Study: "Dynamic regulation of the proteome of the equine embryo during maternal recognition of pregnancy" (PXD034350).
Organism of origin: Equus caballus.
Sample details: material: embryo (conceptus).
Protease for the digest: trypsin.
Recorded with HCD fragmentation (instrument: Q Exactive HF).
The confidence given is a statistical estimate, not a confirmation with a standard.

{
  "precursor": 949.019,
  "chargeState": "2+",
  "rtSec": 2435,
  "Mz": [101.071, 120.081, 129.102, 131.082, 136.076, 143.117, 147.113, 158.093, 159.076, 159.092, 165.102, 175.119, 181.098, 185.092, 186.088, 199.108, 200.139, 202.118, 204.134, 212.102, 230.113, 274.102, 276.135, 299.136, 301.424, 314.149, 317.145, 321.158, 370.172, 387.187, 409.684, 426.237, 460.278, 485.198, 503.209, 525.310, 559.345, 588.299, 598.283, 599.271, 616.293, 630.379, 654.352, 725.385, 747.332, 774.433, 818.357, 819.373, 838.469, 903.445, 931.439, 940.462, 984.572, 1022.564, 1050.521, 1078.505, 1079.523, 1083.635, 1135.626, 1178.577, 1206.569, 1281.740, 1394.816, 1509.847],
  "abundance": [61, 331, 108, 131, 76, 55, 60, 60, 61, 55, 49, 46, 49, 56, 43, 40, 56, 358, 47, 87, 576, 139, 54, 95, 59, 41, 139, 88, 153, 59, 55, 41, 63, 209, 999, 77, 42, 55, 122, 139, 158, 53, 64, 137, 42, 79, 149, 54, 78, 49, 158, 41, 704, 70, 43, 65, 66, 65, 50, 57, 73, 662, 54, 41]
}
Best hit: (+57.02)-TASADLPTVPLGSAVEAIK (likely, 70%)
Fragment matches:
129.102  y1-H2O
131.082  a1
147.113  y1
159.076  b1
181.098  internal PT-H2O
199.108  internal PT
202.118  a2
212.102  b2-H2O
230.113  b2
274.102  internal SAD
299.136  b3-H2O
317.145  b3
370.172  b4-H2O
387.187  internal SADL
426.237  internal PLGSA
460.278  y4
485.198  b5-H2O
503.209  b5
559.345  y5
588.299  a6
598.283  b6-H2O
616.293  b6
630.379  y6
774.433  y8
984.572  y10
1083.635  y11
1281.740  y13
1394.816  y14
1509.847  y15